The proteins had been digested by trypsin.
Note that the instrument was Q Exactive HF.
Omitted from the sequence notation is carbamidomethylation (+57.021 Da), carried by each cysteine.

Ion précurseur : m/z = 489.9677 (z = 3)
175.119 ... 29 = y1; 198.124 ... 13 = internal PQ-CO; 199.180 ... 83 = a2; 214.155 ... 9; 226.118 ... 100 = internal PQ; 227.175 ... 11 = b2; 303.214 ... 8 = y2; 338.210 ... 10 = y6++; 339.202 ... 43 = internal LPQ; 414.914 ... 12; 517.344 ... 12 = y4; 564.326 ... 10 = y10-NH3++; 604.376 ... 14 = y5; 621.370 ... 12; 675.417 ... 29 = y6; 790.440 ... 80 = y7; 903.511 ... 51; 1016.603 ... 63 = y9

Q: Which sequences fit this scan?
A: ILPQLIDASTLKR
Posterior probability: 0.99

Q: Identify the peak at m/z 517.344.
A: m/z 517.344 is assigned as y4, that is, the last 4 residues (TLKR), charge 1+.

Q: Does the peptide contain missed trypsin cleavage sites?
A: Yes, 1; the enzyme did not cut after K12.

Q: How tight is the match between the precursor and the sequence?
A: The calculated m/z equals 489.9680; accordingly, the error equals -0.5 ppm.

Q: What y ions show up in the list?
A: y1, y2, y4, y5, y6, y7 and y9.